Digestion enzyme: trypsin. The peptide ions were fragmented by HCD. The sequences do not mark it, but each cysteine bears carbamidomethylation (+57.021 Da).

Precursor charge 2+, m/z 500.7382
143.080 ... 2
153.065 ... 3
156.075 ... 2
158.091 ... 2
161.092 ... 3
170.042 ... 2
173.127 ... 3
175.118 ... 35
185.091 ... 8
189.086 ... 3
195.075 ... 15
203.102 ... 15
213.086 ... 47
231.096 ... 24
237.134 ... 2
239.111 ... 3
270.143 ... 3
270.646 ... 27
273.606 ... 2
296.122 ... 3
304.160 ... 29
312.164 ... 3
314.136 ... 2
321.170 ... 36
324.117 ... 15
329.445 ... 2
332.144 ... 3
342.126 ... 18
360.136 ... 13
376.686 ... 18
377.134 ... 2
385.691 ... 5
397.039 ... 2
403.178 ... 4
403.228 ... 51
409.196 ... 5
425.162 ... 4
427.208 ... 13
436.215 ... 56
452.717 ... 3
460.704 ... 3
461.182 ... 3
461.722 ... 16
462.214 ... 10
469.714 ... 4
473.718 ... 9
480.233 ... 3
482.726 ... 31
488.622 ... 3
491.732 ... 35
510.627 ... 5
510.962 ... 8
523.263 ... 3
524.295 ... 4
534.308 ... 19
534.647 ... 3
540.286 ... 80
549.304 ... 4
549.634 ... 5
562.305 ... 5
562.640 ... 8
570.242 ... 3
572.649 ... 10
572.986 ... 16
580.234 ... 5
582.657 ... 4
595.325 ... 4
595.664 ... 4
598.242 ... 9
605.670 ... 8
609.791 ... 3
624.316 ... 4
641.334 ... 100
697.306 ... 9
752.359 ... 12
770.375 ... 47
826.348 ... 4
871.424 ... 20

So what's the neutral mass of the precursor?
999.462 Da, found by subtracting 1.00728 from the m/z and multiplying the difference by 2.

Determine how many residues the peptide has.
8 residues.

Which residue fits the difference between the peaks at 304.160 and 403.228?
Gap: 99.068 | Match: valine (V) | Residue mass: 99.068

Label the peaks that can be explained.
175.118 = y1, 304.160 = y2, 403.228 = y3, 540.286 = y4, 270.646 = y4^2+, 641.334 = y5, 321.170 = y5^2+, 770.375 = y6, 385.691 = y6^2+, 871.424 = y7, 436.215 = y7^2+, 231.096 = b2, 360.136 = b3, 461.182 = b4, 598.242 = b5, 697.306 = b6, 826.348 = b7, 158.091 = y1-NH3, 523.263 = y4-NH3, 312.164 = y5-H2O^2+, 752.359 = y6-H2O, 376.686 = y6-H2O^2+, 427.208 = y7-H2O^2+, 213.086 = b2-H2O, 342.126 = b3-H2O, 580.234 = b5-H2O, 203.102 = a2, 332.144 = a3, 491.732 = precursor-H2O^2+, 237.134 = internal HV, 239.111 = internal TH

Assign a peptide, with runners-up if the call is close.
[Acetyl]-STETHVER, firm, 99%